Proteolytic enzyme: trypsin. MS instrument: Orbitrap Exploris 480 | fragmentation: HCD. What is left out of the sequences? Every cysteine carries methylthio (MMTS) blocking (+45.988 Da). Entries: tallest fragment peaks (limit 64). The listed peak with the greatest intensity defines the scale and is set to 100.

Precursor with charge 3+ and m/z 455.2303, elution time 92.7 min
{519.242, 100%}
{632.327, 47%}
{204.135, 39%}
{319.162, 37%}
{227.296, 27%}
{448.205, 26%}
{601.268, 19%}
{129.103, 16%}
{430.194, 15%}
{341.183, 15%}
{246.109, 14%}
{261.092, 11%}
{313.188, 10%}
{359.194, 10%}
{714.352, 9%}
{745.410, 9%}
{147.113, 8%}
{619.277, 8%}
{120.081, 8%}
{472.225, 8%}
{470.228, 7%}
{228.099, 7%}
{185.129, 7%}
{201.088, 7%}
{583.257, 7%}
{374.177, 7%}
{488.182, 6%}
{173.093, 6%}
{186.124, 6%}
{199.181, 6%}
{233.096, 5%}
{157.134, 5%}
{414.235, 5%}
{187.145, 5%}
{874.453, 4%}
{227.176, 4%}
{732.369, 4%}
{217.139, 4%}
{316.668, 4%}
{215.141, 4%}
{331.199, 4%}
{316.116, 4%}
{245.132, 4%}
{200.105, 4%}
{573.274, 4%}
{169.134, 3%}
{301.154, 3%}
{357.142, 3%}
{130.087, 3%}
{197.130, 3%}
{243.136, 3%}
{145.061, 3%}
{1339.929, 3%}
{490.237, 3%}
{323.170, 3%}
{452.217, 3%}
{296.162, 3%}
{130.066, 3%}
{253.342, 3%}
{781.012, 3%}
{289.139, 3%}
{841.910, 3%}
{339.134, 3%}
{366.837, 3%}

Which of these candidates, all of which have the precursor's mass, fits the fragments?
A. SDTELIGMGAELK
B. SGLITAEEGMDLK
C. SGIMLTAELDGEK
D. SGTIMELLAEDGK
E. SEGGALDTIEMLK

Choice D, SGTIMELLAEDGK. Matched b and y ions per candidate: 1 for A, 2 for B, 3 for C, 15 for D and 1 for E.

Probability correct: 99%
Identified fragments: 519.242 -> y5 | 632.327 -> y6 | 204.135 -> y2 | 319.162 -> y3 | 448.205 -> y4 | 601.268 -> b6-H2O | 129.103 -> y1-H2O | 430.194 -> y4-H2O | 341.183 -> b4-H2O | 246.109 -> b3 | 261.092 -> ME internal | 359.194 -> b4 | 714.352 -> b7-H2O | 745.410 -> y7 | 147.113 -> y1 | 619.277 -> b6 | 472.225 -> b5-H2O | 228.099 -> b3-H2O | 185.129 -> LA internal | 201.088 -> AE internal | 374.177 -> IME internal | 173.093 -> AE-CO internal | 186.124 -> y2-H2O | 199.181 -> LL-CO internal | 233.096 -> ME-CO internal | 157.134 -> LA-CO internal | 187.145 -> TI-CO internal | 874.453 -> y8 | 227.176 -> LL internal | 732.369 -> b7 | 217.139 -> IM-CO internal | 316.668 -> y6++ | 215.141 -> TI internal | 331.199 -> a4 | 316.116 -> AED internal | 245.132 -> IM internal | 301.154 -> y3-H2O | 130.087 -> y1-NH3 | 197.130 -> TI-H2O internal | 243.136 -> EL internal | 145.061 -> b2 | 490.237 -> b5